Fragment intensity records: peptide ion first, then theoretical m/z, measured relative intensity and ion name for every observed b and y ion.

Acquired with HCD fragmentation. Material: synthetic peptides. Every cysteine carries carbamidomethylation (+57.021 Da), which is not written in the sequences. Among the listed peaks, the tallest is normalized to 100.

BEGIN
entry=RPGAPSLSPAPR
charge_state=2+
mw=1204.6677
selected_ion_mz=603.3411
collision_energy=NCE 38
ProductMz	int %	annotation
175.119	49	y1
254.161	5	b2
272.172	20	y2
382.220	10	b4
383.714	6	b8^2+
440.262	15	y4
525.291	5	y11^2+
527.294	8	y5
566.305	6	b6
679.389	14	b7
766.421	43	b8
824.462	48	y8
895.500	8	y9
934.510	47	b10
952.521	23	y10
1031.563	6	b11
1049.574	100	y11
END

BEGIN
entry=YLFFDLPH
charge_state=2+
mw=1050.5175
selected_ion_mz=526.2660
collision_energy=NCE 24
ProductMz	int %	annotation
156.077	7	y1
253.130	65	y2
277.155	100	b2
366.214	8	y3
388.192	9	y6^2+
424.223	8	b3
481.241	19	y4
628.309	33	y5
775.377	80	y6
888.461	4	y7
END

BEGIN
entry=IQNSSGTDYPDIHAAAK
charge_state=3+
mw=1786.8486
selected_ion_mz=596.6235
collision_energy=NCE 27
ProductMz	int %	annotation
147.113	6	y1
218.150	7	y2
242.150	65	b2
249.145	2	y5^2+
289.187	8	y3
305.687	6	y6^2+
356.193	12	b3
360.224	11	y4
411.727	65	y8^2+
443.225	6	b4
493.259	40	y9^2+
497.283	15	y5
530.257	2	b5
550.772	6	y10^2+
587.278	3	b6
601.296	5	y11^2+
610.367	12	y6
629.807	17	y12^2+
673.323	23	y13^2+
688.326	1	b7
716.839	23	y14^2+
725.394	14	y7
773.860	81	y15^2+
803.353	22	b8
821.379	3	b16^2+
822.447	100	y8
837.890	11	y16^2+
966.416	2	b9
985.510	19	y9
1100.537	11	y10
1201.585	4	y11
1258.606	9	y12
1345.638	4	y13
END

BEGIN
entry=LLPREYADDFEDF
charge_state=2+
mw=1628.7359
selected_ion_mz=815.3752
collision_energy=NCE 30
ProductMz	int %	annotation
166.086	57	y1
227.175	37	b2
281.113	72	y2
410.156	10	y3
537.267	5	b9^2+
609.372	5	b5
772.435	11	b6
843.472	19	b7
958.499	27	b8
1073.526	100	b9
1220.595	35	b10
1349.637	49	b11
1403.575	35	y11
1464.664	16	b12
END

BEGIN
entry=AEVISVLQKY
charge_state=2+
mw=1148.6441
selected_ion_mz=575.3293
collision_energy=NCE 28
ProductMz	int %	annotation
182.081	7	y1
201.087	100	b2
300.155	76	b3
310.176	27	y2
413.239	10	b4
425.755	3	y7^2+
438.235	13	y3
475.289	5	y8^2+
500.271	5	b5
551.319	25	y4
599.340	6	b6
650.387	15	y5
712.424	4	b7
737.419	96	y6
840.483	2	b8
850.503	67	y7
949.572	48	y8
1078.614	2	y9
END

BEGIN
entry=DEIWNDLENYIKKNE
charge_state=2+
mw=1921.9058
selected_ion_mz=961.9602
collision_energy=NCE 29
ProductMz	int %	annotation
148.060	2	y1
245.077	100	b2
262.103	16	y2
358.161	60	b3
390.198	44	y3
518.293	50	y4
544.240	19	b4
575.809	2	y9^2+
631.377	16	y5
633.322	3	y10^2+
658.283	8	b5
690.344	9	y11^2+
773.310	11	b6
783.383	59	y12^2+
794.441	10	y6
831.412	7	b13^2+
839.925	26	y13^2+
886.394	5	b7
888.434	16	b14^2+
904.447	10	y14^2+
908.484	17	y7
1015.437	4	b8
1037.526	13	y8
1129.480	2	b9
1150.610	12	y9
1265.637	10	y10
1292.543	5	b10
1379.680	9	y11
END

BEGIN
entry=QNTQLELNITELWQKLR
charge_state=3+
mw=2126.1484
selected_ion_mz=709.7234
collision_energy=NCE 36
ProductMz	int %	annotation
175.119	34	y1
243.109	15	b2
288.203	15	y2
344.156	4	b3
416.298	17	y3
422.264	6	y6^2+
486.785	3	y7^2+
537.309	18	y8^2+
544.357	30	y4
593.851	4	y9^2+
650.872	11	y10^2+
707.414	6	y11^2+
714.342	4	b6
730.436	66	y5
828.478	3	y13^2+
843.520	44	y6
972.562	47	y7
1073.610	100	y8
1186.694	19	y9
1300.737	22	y10
END

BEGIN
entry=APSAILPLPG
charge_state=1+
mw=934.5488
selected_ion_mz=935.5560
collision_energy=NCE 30
ProductMz	int %	annotation
169.097	4	b2
173.092	80	y2
256.129	27	b3
286.176	4	y3
327.166	36	b4
383.229	22	y4
440.250	100	b5
496.313	18	y5
553.334	74	b6
650.387	27	b7
763.471	29	b8
END

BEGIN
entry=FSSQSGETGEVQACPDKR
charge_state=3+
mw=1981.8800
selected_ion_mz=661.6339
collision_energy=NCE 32
ProductMz	int %	annotation
175.119	14	y1
235.108	33	b2
258.150	3	y4^2+
303.214	71	y2
322.140	2	b3
338.166	2	y5^2+
373.684	4	y6^2+
418.241	2	y3
437.714	4	y7^2+
450.198	3	b4
487.248	10	y8^2+
515.294	35	y4
537.230	3	b5
551.769	3	y9^2+
580.280	17	y10^2+
630.804	33	y11^2+
675.324	29	y5
695.325	10	y12^2+
723.836	50	y13^2+
746.361	43	y6
767.352	100	y14^2+
824.342	3	b8
831.381	12	y15^2+
874.420	41	y7
874.897	43	y16^2+
918.413	26	y17^2+
973.488	20	y8
1010.406	3	b10
1102.531	5	y9
1159.552	14	y10
1260.600	10	y11
1446.664	2	y13
END